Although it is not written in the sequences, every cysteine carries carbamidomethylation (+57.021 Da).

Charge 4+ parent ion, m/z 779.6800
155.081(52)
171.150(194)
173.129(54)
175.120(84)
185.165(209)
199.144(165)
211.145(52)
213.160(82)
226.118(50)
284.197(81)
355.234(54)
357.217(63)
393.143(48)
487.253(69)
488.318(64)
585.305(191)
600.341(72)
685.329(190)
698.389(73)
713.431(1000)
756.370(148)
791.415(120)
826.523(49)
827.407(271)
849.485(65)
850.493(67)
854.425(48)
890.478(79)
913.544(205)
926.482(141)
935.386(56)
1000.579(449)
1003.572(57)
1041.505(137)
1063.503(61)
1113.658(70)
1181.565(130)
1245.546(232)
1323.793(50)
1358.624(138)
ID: LVAAPLFELYDNAPGYGPIISSLPQLLSR selected as M+1, 0.90
PTMs: none; Monoisotopic mass: 3113.6801 Da; Matched intensity: 56%; Protein match: Cleavage and polyadenylation specificity factor subunit 5 (NUDT21, O43809); Location: 193-221; Protein's organism: Homo sapiens; Neutral mass: 3114.691 Da (M+1 peak); Order taken from the database: L1-V2, P5-A13, P14-G17, P18-I19, P24-Q25, L26-S28
Marked peaks: 175.120 y1; 488.318 y4; 713.431 y6; 357.217 y6^2; 826.523 y7; 913.544 y8; 1000.579 y9; 1113.658 y10; 1323.793 y12; 849.485 y16^2; 213.160 b2; 284.197 b3; 355.234 b4; 185.165 a2; 155.081 internal-PG; 211.145 internal-PL; 226.118 internal-PQ; 393.143 internal-YDN; 487.253 internal-PLFE; 585.305 internal-PGYGPI; 600.341 internal-PLFEL

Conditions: Material from Homo sapiens was analysed. Conditions of this sample: material: monocyte culture supernatant (secretome); method: SDS-PAGE in-gel digest, nanoLC-MS/MS Q Exactive HCD, label-free. Digested with trypsin. Fragment ions were generated by HCD.